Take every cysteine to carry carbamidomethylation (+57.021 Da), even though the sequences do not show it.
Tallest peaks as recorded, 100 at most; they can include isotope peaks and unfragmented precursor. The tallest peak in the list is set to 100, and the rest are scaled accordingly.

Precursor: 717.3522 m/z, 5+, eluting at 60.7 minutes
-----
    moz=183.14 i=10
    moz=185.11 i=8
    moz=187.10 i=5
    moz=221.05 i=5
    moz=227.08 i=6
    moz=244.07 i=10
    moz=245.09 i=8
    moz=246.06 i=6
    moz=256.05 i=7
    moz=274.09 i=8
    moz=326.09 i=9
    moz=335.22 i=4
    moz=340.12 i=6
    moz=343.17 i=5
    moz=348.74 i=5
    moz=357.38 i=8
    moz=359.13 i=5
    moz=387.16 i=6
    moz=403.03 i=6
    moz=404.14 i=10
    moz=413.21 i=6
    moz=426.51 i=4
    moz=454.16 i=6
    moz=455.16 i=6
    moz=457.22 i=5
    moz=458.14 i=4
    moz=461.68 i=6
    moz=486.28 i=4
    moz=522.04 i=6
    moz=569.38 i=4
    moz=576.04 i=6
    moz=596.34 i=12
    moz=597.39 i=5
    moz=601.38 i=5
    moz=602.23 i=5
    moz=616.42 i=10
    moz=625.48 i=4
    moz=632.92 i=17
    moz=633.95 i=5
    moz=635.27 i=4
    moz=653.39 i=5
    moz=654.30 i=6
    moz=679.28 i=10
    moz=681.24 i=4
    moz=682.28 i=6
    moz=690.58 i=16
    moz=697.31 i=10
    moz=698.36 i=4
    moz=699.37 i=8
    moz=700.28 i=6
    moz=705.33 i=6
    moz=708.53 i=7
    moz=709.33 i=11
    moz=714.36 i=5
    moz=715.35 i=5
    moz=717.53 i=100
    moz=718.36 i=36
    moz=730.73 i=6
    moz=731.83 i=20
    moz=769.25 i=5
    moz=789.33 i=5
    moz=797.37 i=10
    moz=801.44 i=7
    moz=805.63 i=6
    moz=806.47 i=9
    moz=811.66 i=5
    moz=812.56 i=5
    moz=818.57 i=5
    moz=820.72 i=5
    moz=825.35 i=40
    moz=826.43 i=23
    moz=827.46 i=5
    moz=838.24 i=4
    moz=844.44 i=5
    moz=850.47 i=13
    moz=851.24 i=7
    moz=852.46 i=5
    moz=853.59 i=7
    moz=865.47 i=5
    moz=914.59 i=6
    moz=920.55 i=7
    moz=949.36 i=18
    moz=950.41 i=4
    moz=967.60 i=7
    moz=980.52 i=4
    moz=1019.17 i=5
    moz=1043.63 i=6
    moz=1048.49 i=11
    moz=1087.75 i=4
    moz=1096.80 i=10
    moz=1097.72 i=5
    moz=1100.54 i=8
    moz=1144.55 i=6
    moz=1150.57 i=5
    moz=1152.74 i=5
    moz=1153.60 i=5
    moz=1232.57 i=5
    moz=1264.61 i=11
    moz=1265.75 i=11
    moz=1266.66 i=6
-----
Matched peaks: b6 825.35, b6 iso1 826.43, y20^3 731.83, y12^2 632.92, y23^3 850.47, b4 596.34, y12 1264.61, y20^2 1096.80, b5-H2O 679.28, b5 697.31, y9 967.60, b6^2 413.21, y7 715.35, b4 iso1 597.39, y6 602.23, b9 1150.57, b5 iso1 698.36
What it could be:
- YRFETQPLDQISEESHNIMPSIDHIQGGNVK (99%)
Error: +1.0 ppm
Explained intensity: 24%
From protein: Xin actin-binding repeat-containing protein 2 (XIRP2, A4UGR9)
Precursor neutral mass: 3581.725 Da

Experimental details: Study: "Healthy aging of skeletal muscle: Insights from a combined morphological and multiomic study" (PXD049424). Sample from Homo sapiens. The sample: material: skeletal muscle biopsy; clinical group: healthy (no neuromuscular disorder); extract: whole tissue protein lysate, tryptic digest. Proteins were cut into peptides with trypsin. Recorded with HCD fragmentation (instrument: Orbitrap Fusion Lumos). Expect fragment mass errors of up to 0.5 m/z.